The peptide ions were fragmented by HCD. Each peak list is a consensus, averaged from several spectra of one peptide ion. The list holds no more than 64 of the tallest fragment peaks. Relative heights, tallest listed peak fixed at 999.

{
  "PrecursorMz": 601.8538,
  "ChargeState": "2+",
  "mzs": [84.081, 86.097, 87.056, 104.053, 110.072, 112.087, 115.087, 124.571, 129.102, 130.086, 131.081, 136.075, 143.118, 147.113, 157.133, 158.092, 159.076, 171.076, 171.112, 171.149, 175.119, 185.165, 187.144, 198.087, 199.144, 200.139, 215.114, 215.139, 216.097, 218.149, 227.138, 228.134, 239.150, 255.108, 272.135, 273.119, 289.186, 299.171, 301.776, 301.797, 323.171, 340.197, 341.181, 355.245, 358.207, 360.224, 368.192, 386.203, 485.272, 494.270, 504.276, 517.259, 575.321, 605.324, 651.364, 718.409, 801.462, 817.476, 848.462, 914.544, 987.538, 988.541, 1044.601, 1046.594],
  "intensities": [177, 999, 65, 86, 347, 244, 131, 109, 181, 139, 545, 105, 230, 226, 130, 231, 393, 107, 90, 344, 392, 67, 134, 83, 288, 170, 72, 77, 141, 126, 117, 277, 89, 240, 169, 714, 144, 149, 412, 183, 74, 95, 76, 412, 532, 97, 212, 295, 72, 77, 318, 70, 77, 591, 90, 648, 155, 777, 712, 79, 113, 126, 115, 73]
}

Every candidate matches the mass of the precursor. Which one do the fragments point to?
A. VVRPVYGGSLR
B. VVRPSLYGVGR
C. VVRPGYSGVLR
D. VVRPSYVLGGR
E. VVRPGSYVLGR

Candidate D.

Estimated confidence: firm, 99%
Fragment annotation:
immonium L/I	86.097
immonium R-NH3	112.087
immonium Y	136.075
y(1)-NH3+	158.092
a(2)+	171.149
y(1)+	175.119
b(2)+	199.144
y(2)-NH3+	215.114
int LGG	228.134
y(3)-NH3+	272.135
b(3)+	355.245
y(9)-NH3++	494.270
b(7)+	801.462
y(8)+	848.462
b(8)+	914.544
y(9)-NH3+	987.538
y(9)-NH3+ isotope	988.541